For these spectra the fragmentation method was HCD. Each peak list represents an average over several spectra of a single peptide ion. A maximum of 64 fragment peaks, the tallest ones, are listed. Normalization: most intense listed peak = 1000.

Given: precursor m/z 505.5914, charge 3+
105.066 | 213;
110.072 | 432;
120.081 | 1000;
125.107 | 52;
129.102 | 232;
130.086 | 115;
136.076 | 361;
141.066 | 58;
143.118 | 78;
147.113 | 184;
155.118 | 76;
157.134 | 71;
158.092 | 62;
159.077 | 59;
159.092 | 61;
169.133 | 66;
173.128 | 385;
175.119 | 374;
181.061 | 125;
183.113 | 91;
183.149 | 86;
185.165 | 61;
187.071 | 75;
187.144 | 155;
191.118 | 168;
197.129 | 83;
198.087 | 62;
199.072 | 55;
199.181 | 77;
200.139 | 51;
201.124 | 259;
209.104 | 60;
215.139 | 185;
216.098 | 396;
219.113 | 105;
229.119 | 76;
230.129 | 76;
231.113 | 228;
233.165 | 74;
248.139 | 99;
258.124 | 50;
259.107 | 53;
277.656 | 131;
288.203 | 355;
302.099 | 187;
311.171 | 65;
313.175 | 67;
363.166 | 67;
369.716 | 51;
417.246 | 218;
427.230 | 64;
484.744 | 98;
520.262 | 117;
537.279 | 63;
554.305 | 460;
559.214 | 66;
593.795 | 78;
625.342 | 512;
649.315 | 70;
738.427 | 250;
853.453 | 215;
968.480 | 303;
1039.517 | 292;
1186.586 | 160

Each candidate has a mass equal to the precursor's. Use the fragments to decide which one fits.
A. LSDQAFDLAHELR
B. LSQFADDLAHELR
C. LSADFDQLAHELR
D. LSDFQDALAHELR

B
Matched b and y ions by option: 12 for A, 18 for B, 10 for C and 10 for D.

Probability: 99%
What each peak is: 110.072 = imm. H, 120.081 = imm. F, 158.092 = y1-NH3, 159.077 = internal AD-CO, 173.128 = a2, 175.119 = y1, 183.113 = b2-H2O, 187.071 = internal AD, 191.118 = internal FA-CO, 198.087 = internal SQ-H2O, 201.124 = b2, 209.104 = internal AH, 216.098 = internal SQ, 219.113 = internal FA, 229.119 = internal DL, 277.656 = y4++, 288.203 = y2, 302.099 = internal ADD, 311.171 = b3-H2O, 313.175 = y5++, 363.166 = internal SQF, 369.716 = y6++, 417.246 = y3, 427.230 = y7++, 484.744 = y8++, 520.262 = y9++, 537.279 = y4-NH3, 554.305 = y4, 593.795 = y10++, 625.342 = y5, 649.315 = y11-NH3++, 738.427 = y6, 853.453 = y7, 968.480 = y8, 1039.517 = y9, 1186.586 = y10